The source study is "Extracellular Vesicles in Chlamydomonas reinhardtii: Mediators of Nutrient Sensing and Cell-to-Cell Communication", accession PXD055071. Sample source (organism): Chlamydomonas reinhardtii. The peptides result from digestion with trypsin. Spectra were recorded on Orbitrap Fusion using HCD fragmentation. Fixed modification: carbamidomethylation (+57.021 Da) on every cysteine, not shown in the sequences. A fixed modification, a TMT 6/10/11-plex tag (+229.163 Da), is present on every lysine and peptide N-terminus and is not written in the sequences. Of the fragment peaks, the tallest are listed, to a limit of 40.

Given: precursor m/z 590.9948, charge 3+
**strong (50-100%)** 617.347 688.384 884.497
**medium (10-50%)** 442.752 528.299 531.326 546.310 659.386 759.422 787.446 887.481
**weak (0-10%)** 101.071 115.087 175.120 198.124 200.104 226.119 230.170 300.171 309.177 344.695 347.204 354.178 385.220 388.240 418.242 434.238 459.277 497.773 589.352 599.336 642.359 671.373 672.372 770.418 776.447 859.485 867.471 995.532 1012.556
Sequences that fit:
* SAASAAAQPQQLATAR (prob. 0.99)
Molecular formula: C71[13C]4H128N23[15N]O25 | Monoisotopic mass: 1769.9587 Da | Explained intensity: 92% | Protein: Uncharacterized protein (CHLRE_04g215250v5, A0A2K3DTS5) | Protein positions: 144-159 | Observed mass: 1769.963 Da | Order not shown by the fragments: S1-A2, T14-A15
Annotation:
175.120 y1 +R
347.204 y3 +TA
418.242 y4 +A
531.326 y5 +L
659.386 y6 +Q
787.446 y7 +Q
884.497 y8 +P
442.752 y8++
1012.556 y9 +Q
388.240 b2 +SA
459.277 b3 +A
546.310 b4 +S
617.347 b5 +A
688.384 b6 +A
759.422 b7 +A
887.481 b8 +Q
642.359 y6-NH3
770.418 y7-NH3
385.220 y7-H2O++
867.471 y8-NH3
434.238 y8-NH3++
995.532 y9-NH3
497.773 y9-H2O++
528.299 b4-H2O
599.336 b5-H2O
589.352 a5
859.485 a8
198.124 internal-QP-CO
200.104 internal-AQ
226.119 internal-QP
354.178 internal-QPQ
101.071 imm Q
230.170 cleaved tag